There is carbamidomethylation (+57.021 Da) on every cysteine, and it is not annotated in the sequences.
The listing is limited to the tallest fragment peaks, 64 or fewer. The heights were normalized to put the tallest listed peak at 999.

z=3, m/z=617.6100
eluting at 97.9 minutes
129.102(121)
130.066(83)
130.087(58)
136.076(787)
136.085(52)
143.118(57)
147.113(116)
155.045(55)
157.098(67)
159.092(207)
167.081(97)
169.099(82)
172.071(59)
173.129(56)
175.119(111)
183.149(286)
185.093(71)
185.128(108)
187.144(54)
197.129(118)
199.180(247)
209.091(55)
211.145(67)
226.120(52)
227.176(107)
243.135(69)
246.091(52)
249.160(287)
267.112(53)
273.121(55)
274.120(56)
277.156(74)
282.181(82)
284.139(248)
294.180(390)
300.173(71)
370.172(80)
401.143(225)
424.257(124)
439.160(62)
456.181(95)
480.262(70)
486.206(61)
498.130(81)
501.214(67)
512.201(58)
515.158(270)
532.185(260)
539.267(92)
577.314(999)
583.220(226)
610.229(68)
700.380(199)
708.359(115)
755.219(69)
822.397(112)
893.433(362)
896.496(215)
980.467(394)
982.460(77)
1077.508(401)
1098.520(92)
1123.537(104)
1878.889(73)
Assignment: NGDNMLEPSANMPWFK, probability 0.90
Calculated monoisotopic mass: 1849.8127 Da
Precursor error: -2.5 ppm
Backbone bonds with an ion: 12 of 15
Labelled peaks: {"y1 +K": 147.11, "y2 +F": 294.18, "y3 +W": 480.26, "y4 +P": 577.31, "y5 +M": 708.36, "y6 +N": 822.40, "y7 +A": 893.43, "y8 +S": 980.47, "y9 +P": 1077.51, "y9++": 539.27, "b2 +NG": 172.07, "b4 +DN": 401.14, "b5 +M": 532.19, "y1-H2O": 129.10, "y1-NH3": 130.09, "y2-NH3": 277.16, "b2-NH3": 155.05, "b5-NH3": 515.16, "internal-PS-CO": 157.10, "internal-PS-H2O": 167.08, "internal-PS": 185.09, "internal-LE": 243.14, "internal-NM": 246.09, "internal-SAN": 273.12, "internal-PW": 284.14, "internal-PSAN": 370.17, "internal-PSANM": 501.21, "Imm-W": 159.09}

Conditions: Organism: Homo sapiens. The sample: material: cultured cells; fraction: HILIC fraction 9. Fragmentation mode: HCD.